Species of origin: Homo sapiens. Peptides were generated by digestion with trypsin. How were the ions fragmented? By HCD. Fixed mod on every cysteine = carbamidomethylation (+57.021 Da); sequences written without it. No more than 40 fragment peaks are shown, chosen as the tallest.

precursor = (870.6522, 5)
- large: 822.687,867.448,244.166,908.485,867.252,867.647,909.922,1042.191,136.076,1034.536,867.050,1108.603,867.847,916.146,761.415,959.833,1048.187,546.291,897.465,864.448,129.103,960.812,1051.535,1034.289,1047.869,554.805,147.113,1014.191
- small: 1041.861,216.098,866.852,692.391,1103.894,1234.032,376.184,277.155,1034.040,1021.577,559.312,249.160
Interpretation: SQSEQLLRQKGKEGAFMVRNSSQVGMYTVSLFSKAVNDK with an M+1 precursor - 0.85
Modifications: none | Molecular formula: C187H307N55O60S2 | Theoretical neutral mass: 4347.2104 Da | Cleavages seen: 12 of 38 | Protein: Cytoplasmic tyrosine-protein kinase BMX (BMX, P51813) | Precursor neutral mass: 4348.225 Da (M+1 peak) | Stretches of unproven order: S1-Q2, S3-K12, E13-G25, Y27-T28, S33-K34, A35-V36, N37-D38
Peak annotations: 129.103 = y1-H2O, 136.076 = imm(Y), 147.113 = y1, 216.098 = b2, 376.184 = y3, 546.291 = y5, 554.805 = y10++, 692.391 = b12++, 761.415 = y7, 866.852 = precursor-H2O^5, 867.050 = precursor-NH3^5, 867.252 = precursor-NH3^5 M+1, 867.448 = precursor-NH3^5 M+2, 867.647 = precursor-NH3^5 M+3, 908.485 = y8, 916.146 = b25+++, 959.833 = b26+++, 1021.577 = y9, 1047.869 = b28+++, 1108.603 = y10